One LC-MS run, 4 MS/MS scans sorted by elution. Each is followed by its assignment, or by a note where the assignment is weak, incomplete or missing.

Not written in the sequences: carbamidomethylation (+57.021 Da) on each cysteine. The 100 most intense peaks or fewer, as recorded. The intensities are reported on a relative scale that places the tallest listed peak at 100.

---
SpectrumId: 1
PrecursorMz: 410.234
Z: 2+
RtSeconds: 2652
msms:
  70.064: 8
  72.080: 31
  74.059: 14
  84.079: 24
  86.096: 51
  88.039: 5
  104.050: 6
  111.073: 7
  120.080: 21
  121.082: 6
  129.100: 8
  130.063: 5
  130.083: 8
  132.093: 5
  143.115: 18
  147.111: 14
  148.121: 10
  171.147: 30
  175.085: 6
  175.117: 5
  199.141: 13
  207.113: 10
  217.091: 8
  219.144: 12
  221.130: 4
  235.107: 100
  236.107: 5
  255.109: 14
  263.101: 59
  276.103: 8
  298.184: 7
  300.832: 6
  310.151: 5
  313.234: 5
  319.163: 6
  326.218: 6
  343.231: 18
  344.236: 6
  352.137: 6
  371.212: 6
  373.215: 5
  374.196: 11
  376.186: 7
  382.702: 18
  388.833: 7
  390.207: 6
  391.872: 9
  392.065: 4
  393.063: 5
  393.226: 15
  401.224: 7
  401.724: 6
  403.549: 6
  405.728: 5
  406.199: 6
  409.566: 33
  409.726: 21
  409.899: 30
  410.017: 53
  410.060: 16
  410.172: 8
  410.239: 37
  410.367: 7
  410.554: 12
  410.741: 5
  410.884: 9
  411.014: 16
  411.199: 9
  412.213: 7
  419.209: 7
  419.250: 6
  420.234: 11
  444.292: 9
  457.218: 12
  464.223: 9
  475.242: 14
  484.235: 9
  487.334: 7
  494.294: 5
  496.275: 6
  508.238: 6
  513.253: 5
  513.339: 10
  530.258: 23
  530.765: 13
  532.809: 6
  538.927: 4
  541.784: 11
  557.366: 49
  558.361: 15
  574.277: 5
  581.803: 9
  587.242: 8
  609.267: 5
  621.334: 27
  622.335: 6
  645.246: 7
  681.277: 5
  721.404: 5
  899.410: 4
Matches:
  DFLTPVK [70%]
Peak assignments: 147.111 (y1) | 343.231 (y3) | 557.366 (y5) | 263.101 (b2) | 376.186 (b3) | 574.277 (b5) | 129.100 (y1-H2O) | 130.083 (y1-NH3) | 88.039 (a1) | 235.107 (a2) | 401.224 (precursor-H2O(2+)) | 70.064 (imm. P) | 72.080 (imm. V) | 74.059 (imm. T) | 84.079 (imm. K-NH3) | 86.096 (imm. L/I) | 120.080 (imm. F) | 121.082 (imm. F 13C) | 236.107 (a2 13C) | 344.236 (y3 13C) | 401.724 (precursor-H2O(2+) 13C)

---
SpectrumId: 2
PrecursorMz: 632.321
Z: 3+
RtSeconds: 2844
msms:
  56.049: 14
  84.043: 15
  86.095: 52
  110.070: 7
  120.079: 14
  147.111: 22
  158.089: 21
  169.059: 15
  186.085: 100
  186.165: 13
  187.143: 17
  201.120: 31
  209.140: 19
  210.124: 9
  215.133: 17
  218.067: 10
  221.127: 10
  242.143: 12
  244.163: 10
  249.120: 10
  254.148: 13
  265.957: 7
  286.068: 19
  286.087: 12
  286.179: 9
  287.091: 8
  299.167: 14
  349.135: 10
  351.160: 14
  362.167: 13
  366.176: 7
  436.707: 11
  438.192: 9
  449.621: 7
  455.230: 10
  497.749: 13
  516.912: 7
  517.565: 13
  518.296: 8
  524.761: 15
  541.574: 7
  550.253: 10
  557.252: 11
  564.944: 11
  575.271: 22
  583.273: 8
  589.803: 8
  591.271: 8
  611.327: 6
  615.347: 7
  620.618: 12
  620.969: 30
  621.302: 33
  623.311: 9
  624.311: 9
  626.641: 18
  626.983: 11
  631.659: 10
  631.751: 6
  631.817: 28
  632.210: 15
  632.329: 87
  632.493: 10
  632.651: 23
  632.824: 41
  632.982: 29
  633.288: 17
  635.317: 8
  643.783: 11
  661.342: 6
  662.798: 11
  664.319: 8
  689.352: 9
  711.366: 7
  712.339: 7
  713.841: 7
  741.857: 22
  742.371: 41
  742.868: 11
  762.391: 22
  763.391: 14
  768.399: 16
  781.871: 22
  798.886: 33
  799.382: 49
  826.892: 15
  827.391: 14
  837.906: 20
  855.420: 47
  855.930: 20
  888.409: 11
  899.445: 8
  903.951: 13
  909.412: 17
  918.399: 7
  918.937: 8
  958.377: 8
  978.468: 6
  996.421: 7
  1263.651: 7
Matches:
  ANLNGYLSYHTGQSLEK [90%]
Modified residues: none | Elemental formula: C83H127N23O28 | Share of listed intensity explained: 31% | Backbone bonds with an ion: 8 of 16 | Protein match: ATP-dependent Clp protease proteolytic subunit (L484_009738, W9QCW7)
Peak assignments: 147.111 (y1) | 661.342 (y6) | 762.391 (y7) | 899.445 (y8) | 575.271 (y10(2+)) | 741.857 (y13(2+)) | 798.886 (y14(2+)) | 855.420 (y15(2+)) | 186.085 (b2) | 299.167 (b3) | 623.311 (y11-NH3(2+)) | 169.059 (b2-NH3) | 978.468 (b9-H2O) | 158.089 (a2) | 626.641 (precursor-NH3(3+)) | 84.043 (imm. E-H2O) | 86.095 (imm. L/I) | 110.070 (imm. H) | 763.391 (y7 13C) | 799.382 (y14(2+) 13C)

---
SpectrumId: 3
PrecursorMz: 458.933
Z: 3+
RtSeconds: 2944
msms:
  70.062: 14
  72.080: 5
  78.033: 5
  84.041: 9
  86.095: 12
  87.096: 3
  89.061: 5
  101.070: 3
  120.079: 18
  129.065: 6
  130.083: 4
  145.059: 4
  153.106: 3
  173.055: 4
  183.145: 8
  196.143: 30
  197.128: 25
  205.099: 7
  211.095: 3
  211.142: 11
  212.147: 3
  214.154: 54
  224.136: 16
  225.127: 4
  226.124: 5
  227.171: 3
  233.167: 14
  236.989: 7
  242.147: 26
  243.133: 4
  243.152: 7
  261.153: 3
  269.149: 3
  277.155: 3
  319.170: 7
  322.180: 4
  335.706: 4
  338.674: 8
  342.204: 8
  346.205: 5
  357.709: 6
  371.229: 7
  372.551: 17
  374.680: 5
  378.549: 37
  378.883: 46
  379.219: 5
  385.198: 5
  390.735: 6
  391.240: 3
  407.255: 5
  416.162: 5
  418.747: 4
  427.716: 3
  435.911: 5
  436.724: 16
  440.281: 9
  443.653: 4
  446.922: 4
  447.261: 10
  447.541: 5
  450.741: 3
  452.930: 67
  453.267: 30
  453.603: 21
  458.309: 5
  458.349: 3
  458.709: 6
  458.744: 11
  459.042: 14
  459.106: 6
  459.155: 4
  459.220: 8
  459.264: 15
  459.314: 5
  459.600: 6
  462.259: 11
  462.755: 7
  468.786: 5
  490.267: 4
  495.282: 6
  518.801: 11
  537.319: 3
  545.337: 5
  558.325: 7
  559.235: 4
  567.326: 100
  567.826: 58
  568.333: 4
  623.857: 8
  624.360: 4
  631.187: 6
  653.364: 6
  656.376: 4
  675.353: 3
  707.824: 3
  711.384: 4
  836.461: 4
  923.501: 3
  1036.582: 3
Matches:
  QIPLSGPHSIIGR [98%]
Modified residues: none | Elemental formula: C61H103N19O17 | Share of listed intensity explained: 57% | Backbone bonds with an ion: 6 of 12 | Protein match: superoxide dismutase (L484_010230, W9RSS6)
Peak assignments: 545.337 (y5) | 836.461 (y8) | 418.747 (y8(2+)) | 923.501 (y9) | 462.259 (y9(2+)) | 1036.582 (y10) | 518.801 (y10(2+)) | 567.326 (y11(2+)) | 378.549 (y11(3+)) | 623.857 (y12(2+)) | 242.147 (b2) | 558.325 (y11-H2O(2+)) | 224.136 (b2-H2O) | 225.127 (b2-NH3) | 322.180 (b3-NH3) | 450.741 (b9-NH3(2+)) | 101.070 (a1) | 214.154 (a2) | 452.930 (precursor-H2O(3+)) | 145.059 (int(SG)) | 211.142 (int(IP)) | 371.229 (int(SIIG)) | 70.062 (imm. P) | 86.095 (imm. L/I) | 212.147 (int(IP) 13C) | 243.152 (b2 13C) | 378.883 (y11(3+) 13C) | 379.219 (y11(3+) 13C2) | 453.267 (precursor-H2O(3+) 13C) | 453.603 (precursor-H2O(3+) 13C2) | 567.826 (y11(2+) 13C) | 568.333 (y11(2+) 13C2) | 624.360 (y12(2+) 13C)

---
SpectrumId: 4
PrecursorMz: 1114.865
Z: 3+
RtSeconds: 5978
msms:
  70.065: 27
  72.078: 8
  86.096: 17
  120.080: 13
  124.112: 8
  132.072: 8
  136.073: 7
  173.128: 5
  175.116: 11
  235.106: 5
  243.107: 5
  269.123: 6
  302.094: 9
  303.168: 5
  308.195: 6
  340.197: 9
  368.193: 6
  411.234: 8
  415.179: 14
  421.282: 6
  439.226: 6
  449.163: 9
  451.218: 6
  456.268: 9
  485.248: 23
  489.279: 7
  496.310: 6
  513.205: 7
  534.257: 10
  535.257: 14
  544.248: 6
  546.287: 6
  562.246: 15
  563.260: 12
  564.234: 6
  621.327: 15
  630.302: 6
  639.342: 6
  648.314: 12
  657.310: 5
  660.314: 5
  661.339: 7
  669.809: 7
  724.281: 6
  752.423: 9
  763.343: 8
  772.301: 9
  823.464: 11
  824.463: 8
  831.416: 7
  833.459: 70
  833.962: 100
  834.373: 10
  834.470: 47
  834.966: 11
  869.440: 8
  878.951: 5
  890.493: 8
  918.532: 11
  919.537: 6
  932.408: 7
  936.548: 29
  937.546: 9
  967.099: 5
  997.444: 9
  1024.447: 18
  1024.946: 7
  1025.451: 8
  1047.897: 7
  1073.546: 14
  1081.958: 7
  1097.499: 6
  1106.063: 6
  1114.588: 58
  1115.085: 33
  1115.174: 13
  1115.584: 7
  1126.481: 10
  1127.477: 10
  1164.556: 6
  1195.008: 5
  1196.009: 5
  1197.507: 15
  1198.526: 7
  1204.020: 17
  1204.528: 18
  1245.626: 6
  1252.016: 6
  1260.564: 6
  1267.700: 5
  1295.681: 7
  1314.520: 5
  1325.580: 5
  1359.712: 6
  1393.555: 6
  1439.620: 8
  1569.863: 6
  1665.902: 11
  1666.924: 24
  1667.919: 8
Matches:
  GGPGVASILAIGTSNPSNYFNQAEYADYYFR [99%]
Modified residues: none | Elemental formula: C152H216N38O48 | Share of listed intensity explained: 37% | Backbone bonds with an ion: 19 of 30
Peak assignments: 175.116 (y1) | 485.248 (y3) | 648.314 (y4) | 763.343 (y5) | 834.373 (y6) | 997.444 (y7) | 1126.481 (y8) | 1197.507 (y9) | 1325.580 (y10) | 1439.620 (y11) | 932.408 (y14(2+)) | 1024.447 (y16(2+)) | 1204.020 (y20(2+)) | 1260.564 (y21(2+)) | 269.123 (b4) | 368.193 (b5) | 439.226 (b6) | 639.342 (b8) | 752.423 (b9) | 823.464 (b10) | 936.548 (b11) | 1295.681 (b15) | 630.302 (y4-H2O) | 1195.008 (y20-H2O(2+)) | 621.327 (b8-H2O) | 918.532 (b11-H2O) | 340.197 (a5) | 411.234 (a6) | 1267.700 (a15) | 70.065 (imm. P) | 72.078 (imm. V) | 86.096 (imm. L/I) | 120.080 (imm. F) | 136.073 (imm. Y) | 824.463 (b10 13C) | 919.537 (b11-H2O 13C) | 937.546 (b11 13C) | 1024.946 (y16(2+) 13C) | 1025.451 (y16(2+) 13C2) | 1127.477 (y8 13C) | 1204.528 (y20(2+) 13C)
Likely co-fragmented peptide: FDEGLPPILTALEVQDNSIR (2+, m/z 1114.08): 449.163 (b4) | 489.279 (y4) | 562.246 (b5) | 869.440 (b8) | 1665.902 (y15)

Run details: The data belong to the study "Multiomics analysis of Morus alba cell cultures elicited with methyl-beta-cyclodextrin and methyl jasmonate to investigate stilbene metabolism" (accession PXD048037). Source organism: Morus alba. Conditions of this sample: material: suspension culture cells; extract: total protein, phenol extraction, tryptic digest. The proteins were cleaved with trypsin. Note that the data were acquired on 6550 iFunnel Q-TOF LC/MS with CID fragmentation.